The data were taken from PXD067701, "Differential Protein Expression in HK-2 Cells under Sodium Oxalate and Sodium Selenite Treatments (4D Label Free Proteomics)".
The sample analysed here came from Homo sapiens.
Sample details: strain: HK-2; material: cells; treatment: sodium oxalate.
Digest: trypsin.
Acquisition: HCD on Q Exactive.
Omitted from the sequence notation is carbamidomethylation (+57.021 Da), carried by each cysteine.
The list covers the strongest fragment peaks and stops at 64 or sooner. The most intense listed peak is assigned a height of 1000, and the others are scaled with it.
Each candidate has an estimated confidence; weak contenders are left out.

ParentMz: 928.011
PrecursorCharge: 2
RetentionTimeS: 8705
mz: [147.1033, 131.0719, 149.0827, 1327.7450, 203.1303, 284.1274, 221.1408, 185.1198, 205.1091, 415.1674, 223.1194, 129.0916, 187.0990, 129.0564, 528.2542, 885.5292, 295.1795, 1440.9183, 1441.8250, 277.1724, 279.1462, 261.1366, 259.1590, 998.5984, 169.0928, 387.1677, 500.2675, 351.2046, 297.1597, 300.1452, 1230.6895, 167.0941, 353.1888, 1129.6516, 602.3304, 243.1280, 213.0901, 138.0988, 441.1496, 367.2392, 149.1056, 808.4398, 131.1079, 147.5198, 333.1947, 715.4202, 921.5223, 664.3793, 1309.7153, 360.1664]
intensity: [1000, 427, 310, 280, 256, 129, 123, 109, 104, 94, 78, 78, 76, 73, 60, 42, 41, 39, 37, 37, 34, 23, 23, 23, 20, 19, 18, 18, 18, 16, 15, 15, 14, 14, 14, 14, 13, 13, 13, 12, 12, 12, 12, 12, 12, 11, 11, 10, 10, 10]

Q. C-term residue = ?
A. R, arginine.

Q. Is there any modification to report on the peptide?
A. No reportable modification.

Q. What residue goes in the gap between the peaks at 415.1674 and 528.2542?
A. It works out to 113.0868, which fits leucine or isoleucine (L/I) (residue mass 113.0841).

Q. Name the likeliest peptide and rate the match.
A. DPAMLPTMIGLLAEAGVR
P(correct): 99%
Other possibilities: nothing close

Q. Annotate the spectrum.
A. 1327.75 = y13, 284.13 = b3, 415.17 = b4, 528.25 = b5, 885.53 = y9, 998.60 = y10, 1230.69 = y12, 1129.65 = y11, 602.33 = y6, 213.09 = b2, 715.42 = y7, 664.38 = y13++, 1309.72 = y13-H2O

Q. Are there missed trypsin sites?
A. Zero.

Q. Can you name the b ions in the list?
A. b2, b3, b4 and b5.

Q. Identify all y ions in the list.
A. y6, y7, y9, y10, y11, y12 and y13.